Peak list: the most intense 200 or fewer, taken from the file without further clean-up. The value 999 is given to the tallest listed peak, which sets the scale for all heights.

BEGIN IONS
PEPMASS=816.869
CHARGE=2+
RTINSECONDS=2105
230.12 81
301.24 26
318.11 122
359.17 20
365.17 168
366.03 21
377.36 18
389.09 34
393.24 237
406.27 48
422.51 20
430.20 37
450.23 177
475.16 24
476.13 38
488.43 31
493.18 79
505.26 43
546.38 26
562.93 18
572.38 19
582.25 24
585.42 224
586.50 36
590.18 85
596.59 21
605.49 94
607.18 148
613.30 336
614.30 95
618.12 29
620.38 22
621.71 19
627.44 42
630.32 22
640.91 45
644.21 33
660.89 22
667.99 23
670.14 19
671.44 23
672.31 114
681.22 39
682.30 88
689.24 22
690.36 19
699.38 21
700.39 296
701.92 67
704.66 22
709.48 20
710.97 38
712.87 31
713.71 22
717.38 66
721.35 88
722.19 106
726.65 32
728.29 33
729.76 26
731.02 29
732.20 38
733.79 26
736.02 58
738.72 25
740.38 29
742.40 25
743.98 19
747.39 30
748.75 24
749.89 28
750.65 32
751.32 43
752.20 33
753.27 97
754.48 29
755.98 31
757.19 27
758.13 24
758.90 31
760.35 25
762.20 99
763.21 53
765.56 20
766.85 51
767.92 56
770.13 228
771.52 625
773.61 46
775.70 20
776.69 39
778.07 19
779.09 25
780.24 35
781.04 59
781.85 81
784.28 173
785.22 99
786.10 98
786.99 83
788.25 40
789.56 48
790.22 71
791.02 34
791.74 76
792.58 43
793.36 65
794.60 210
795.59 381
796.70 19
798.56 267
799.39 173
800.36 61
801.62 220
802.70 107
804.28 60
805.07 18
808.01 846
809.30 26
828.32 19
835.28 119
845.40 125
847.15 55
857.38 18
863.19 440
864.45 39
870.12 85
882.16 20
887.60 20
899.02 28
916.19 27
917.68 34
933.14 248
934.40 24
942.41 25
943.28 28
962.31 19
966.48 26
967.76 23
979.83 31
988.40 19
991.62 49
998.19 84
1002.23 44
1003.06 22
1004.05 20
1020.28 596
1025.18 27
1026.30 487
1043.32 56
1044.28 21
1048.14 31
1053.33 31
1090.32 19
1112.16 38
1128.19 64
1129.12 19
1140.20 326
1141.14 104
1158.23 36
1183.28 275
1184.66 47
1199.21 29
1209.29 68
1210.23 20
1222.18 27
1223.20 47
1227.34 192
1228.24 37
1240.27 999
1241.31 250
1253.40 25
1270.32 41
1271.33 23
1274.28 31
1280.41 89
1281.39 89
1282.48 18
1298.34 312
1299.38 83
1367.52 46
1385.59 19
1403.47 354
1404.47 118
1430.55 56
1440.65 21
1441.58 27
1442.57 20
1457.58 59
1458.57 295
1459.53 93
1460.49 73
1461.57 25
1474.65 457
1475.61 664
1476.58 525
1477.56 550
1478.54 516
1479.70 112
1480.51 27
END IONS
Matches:
1. (tmt)-YGYSYYNSAC(cam)R [99%]
Modifications: a TMT 6/10/11-plex tag on the N-terminus and carbamidomethylation on C10
Chemical formula: C70[13C]4H102N17[15N]O22S
Monoisotopic mass: 1631.7241 Da
Backbone bonds with an ion: 10 of 10
Source protein: Transmembrane protein 176A (TMEM176A, Q96HP8)
Protein positions: 142-152
Measured neutral mass: 1631.723 Da
Stretches of unproven order: none
Explained peaks: 365.17 [a(1)+], 393.24 [b(1)+], 450.23 [b(2)+], 493.18 [y(4)+], 607.18 [y(5)+], 613.30 [b(3)+], 614.30 [b(3)+ M+1], 672.31 [a(4)+], 682.30 [b(4)-H2O+], 700.39 [b(4)+], 770.13 [y(6)+], 808.01 [prec-H2O++], 835.28 [a(5)+], 863.19 [b(5)+], 933.14 [y(7)+], 1002.23 [y(8)-H2O+], 1003.06 [y(8)-H2O+ M+1], 1020.28 [y(8)+], 1026.30 [b(6)+], 1140.20 [b(7)+], 1141.14 [b(7)+ M+1], 1183.28 [y(9)+], 1227.34 [b(8)+], 1228.24 [b(8)+ M+1], 1240.27 [y(10)+], 1241.31 [y(10)+ M+1], 1280.41 [b(9)-H2O+], 1298.34 [b(9)+], 1299.38 [b(9)+ M+1], 1458.57 [b(10)+], 1459.53 [b(10)+ M+1]

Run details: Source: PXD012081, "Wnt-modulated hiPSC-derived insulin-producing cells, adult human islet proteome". Sample species: Homo sapiens. Recorded for this sample: run type: fraction series; material: hiPSC-derived pancreatic endocrine cells and adult pancreatic islets (mixed in TMT pool); extract: basic pH reversed-phase peptide fraction. The proteins were cleaved with trypsin. For these measurements the instrument was Orbitrap Fusion and fragmentation was done by CID. The fragment scans are low resolution (about ±0.5 m/z).